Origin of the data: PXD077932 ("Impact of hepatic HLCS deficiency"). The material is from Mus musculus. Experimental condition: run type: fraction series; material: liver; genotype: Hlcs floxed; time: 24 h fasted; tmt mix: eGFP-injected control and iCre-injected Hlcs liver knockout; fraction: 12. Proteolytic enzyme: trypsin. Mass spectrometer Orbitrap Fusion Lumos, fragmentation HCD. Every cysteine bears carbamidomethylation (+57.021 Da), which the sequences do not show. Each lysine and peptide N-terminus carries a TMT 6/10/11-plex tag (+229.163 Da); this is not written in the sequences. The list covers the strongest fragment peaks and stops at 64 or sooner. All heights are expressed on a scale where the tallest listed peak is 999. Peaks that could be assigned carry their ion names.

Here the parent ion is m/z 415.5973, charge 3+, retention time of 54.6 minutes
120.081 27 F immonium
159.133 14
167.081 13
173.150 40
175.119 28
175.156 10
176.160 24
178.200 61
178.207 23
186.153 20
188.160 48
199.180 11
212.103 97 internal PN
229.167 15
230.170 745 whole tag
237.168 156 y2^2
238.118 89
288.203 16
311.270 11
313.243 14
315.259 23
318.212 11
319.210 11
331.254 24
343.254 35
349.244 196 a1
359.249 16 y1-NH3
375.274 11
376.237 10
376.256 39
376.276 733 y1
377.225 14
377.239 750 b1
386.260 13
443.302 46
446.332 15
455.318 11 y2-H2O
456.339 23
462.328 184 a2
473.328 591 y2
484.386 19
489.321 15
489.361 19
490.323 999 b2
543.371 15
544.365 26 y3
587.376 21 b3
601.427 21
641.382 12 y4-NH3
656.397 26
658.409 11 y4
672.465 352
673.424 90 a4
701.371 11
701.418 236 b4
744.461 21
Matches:
1) FLPNAPK [0.99]
Molecular formula: C54[13C]8H99N11[15N]2O13 | Error: +0.5 ppm | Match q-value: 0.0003 | Species: Mus musculus | Measured neutral mass: 1243.770 Da